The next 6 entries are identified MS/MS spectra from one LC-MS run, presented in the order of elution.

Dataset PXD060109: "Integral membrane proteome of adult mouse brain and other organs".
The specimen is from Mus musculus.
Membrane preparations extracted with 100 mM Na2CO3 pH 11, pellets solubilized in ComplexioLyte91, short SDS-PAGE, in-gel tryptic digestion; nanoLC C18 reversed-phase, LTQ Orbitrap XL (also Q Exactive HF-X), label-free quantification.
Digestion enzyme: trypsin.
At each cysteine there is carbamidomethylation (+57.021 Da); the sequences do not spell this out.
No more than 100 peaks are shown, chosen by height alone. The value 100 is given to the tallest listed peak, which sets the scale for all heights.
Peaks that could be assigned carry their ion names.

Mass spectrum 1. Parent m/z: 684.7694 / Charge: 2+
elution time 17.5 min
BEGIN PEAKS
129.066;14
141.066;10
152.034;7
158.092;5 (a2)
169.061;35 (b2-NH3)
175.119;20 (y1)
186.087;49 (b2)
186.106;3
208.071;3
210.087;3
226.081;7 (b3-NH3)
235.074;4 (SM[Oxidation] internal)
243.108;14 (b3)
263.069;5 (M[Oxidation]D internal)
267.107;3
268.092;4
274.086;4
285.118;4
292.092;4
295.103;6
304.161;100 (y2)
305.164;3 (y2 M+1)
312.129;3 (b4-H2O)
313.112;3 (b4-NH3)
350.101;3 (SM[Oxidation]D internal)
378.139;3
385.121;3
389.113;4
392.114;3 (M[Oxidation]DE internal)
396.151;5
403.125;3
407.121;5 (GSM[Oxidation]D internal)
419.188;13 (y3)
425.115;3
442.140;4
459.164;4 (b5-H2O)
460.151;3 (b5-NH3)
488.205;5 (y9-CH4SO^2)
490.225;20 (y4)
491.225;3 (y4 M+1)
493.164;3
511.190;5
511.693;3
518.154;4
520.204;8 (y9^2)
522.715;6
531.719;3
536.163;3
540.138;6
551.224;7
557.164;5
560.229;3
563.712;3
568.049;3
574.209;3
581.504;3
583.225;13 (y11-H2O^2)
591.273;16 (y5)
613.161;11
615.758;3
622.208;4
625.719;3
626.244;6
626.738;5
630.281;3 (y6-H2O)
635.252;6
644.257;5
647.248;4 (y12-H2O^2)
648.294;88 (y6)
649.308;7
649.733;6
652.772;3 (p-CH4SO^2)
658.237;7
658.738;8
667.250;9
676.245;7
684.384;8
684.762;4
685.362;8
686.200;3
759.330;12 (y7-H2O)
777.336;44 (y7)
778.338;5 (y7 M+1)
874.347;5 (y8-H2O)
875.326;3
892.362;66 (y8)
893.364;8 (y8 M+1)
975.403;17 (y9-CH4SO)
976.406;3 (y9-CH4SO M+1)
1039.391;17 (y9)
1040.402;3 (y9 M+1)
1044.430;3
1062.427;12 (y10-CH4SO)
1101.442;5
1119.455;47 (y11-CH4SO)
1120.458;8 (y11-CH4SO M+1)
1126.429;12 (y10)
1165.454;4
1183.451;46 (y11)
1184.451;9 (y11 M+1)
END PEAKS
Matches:
1. GQGSM[Oxidation]DEGTADER - firm
Modified residues: oxidation on M5 | Formula: C50H81N17O26S | Intensity explained: 73%

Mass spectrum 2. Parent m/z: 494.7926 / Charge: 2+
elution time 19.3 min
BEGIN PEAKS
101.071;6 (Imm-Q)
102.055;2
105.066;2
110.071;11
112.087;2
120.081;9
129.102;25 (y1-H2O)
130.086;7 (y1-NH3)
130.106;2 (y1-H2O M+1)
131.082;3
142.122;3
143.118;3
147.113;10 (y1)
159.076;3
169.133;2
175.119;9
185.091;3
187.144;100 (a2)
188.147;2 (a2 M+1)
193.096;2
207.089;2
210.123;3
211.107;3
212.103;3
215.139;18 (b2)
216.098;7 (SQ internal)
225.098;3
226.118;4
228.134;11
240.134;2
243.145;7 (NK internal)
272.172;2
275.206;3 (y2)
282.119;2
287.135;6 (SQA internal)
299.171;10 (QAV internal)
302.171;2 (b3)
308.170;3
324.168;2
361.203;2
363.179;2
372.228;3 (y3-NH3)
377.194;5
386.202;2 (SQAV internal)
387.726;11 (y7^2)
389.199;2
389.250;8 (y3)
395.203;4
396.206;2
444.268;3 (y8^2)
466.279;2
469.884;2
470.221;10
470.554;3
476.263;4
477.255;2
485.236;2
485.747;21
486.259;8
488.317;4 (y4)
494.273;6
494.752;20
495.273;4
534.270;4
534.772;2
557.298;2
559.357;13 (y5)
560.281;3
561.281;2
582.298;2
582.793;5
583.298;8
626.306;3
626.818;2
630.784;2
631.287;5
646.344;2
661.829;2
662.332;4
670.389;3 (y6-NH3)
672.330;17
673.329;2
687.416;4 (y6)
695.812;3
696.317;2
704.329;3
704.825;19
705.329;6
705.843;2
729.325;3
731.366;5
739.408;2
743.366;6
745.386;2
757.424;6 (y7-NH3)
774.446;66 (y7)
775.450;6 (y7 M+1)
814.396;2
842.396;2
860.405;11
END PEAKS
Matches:
1. TISQAVNKK - firm
Modified residues: none | Formula: C42H77N13O14 | Intensity explained: 50%

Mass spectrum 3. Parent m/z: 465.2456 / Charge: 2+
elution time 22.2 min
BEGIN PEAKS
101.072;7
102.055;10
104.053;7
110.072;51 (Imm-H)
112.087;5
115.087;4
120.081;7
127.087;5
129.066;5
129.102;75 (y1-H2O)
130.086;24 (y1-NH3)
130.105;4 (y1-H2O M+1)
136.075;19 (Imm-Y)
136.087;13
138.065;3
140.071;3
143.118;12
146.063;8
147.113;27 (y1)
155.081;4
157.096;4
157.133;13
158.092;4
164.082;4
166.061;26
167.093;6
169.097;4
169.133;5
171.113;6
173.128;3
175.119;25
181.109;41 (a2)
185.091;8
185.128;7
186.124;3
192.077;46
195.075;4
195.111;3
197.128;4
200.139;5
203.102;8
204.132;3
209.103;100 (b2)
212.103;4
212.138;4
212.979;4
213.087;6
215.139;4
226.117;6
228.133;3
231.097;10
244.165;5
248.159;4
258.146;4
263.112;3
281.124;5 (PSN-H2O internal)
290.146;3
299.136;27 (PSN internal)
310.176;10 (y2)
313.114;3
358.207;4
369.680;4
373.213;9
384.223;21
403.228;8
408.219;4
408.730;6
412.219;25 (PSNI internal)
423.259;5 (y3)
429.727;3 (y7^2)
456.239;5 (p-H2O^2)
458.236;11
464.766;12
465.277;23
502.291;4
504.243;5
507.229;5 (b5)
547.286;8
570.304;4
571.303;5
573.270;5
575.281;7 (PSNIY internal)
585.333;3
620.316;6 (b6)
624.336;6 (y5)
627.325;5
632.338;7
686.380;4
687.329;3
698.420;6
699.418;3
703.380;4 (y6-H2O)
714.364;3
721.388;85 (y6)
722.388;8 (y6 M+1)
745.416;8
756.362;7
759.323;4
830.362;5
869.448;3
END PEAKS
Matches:
1. AHPSNIYK - firm
Modified residues: none | Formula: C42H64N12O12 | Intensity explained: 50%

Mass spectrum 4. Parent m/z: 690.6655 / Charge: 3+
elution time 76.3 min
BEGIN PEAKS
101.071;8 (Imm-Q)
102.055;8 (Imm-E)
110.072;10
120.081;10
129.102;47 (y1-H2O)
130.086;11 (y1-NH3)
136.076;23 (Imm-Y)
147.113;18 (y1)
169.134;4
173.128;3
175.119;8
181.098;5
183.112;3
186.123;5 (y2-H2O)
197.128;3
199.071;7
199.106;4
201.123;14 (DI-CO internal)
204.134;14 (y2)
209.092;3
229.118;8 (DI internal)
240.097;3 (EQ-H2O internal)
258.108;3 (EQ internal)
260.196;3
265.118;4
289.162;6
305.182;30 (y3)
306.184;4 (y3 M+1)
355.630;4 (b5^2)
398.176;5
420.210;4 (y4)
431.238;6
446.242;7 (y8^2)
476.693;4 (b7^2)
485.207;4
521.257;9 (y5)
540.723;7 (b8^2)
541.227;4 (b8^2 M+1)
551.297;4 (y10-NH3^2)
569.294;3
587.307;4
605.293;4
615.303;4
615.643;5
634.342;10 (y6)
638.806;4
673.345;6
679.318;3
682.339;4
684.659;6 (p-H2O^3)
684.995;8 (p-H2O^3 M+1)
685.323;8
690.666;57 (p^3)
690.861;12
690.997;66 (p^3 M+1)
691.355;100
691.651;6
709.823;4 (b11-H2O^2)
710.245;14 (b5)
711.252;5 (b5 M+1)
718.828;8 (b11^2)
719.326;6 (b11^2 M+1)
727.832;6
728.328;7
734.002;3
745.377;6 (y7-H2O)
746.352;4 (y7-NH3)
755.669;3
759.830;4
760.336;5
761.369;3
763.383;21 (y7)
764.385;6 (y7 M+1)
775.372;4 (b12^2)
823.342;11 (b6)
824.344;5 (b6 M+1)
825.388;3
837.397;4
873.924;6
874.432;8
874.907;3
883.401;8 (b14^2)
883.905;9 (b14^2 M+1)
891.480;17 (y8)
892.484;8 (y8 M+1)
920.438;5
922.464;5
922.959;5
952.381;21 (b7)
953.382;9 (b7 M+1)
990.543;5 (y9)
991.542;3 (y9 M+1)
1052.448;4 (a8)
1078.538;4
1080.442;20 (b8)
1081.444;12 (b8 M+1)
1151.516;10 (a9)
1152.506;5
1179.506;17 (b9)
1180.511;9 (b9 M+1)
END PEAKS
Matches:
1. YCRDDIEQVKELTDTGK - firm
Modified residues: only the fixed ones | Formula: C86H140N24O33S | Intensity explained: 66%

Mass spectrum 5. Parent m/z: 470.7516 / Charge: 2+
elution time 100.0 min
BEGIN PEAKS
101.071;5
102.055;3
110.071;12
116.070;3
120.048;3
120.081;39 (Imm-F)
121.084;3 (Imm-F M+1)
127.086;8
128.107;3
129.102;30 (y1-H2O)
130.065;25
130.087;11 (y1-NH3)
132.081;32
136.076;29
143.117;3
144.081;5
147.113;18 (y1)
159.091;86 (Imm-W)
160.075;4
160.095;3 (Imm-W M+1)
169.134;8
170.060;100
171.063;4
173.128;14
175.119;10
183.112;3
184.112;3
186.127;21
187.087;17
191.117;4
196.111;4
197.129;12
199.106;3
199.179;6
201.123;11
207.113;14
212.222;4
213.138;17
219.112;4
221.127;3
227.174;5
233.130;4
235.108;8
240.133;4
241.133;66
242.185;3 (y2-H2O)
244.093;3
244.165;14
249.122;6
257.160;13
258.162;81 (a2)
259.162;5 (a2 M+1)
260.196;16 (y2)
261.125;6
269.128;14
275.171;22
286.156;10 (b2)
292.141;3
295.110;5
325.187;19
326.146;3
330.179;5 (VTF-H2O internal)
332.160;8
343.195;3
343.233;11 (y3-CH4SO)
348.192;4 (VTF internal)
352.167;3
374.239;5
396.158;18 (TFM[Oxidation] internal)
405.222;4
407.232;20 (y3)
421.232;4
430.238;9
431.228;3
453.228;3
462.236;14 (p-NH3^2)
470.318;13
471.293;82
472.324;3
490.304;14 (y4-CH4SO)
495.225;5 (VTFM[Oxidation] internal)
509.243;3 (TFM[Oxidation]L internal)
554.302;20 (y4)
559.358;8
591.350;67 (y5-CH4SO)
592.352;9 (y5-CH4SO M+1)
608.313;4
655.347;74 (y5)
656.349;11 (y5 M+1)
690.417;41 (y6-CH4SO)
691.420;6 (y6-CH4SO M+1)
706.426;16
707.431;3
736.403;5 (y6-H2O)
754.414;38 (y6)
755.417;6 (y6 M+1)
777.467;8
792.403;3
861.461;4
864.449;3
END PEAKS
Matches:
1. WVTFM[Oxidation]LK - firm
Modified residues: oxidation on M5 | Formula: C46H69N9O10S | Intensity explained: 46%

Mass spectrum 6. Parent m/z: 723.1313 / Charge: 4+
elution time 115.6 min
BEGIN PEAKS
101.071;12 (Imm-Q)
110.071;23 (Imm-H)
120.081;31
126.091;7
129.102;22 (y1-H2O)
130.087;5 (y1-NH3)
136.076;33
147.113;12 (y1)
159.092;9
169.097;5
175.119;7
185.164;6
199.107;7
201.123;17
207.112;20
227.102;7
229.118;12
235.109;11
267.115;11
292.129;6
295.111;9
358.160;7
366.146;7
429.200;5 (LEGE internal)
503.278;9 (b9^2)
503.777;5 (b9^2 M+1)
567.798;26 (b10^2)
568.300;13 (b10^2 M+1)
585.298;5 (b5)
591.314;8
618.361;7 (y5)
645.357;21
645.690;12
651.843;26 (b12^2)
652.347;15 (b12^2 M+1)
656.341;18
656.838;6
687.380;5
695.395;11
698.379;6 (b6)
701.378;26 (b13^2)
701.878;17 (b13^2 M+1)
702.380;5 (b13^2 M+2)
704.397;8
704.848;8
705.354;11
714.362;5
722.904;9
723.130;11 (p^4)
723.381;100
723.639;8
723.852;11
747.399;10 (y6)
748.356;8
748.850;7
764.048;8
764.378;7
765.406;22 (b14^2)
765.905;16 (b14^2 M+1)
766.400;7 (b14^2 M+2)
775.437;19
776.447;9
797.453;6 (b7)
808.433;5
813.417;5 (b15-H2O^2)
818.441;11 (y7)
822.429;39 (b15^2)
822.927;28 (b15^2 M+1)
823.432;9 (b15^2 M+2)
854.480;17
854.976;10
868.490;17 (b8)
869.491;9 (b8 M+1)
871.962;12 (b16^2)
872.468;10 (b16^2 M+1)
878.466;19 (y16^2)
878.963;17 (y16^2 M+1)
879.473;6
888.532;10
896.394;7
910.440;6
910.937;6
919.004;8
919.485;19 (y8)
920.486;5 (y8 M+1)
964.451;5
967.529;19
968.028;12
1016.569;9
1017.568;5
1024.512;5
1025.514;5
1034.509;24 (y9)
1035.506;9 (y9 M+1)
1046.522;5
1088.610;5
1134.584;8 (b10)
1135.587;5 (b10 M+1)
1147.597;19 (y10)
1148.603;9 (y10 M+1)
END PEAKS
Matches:
1. RLEGELVAHEPAVQNVLDTAESLRDK - firm
Modified residues: none | Formula: C123H205N37O43 | Intensity explained: 47%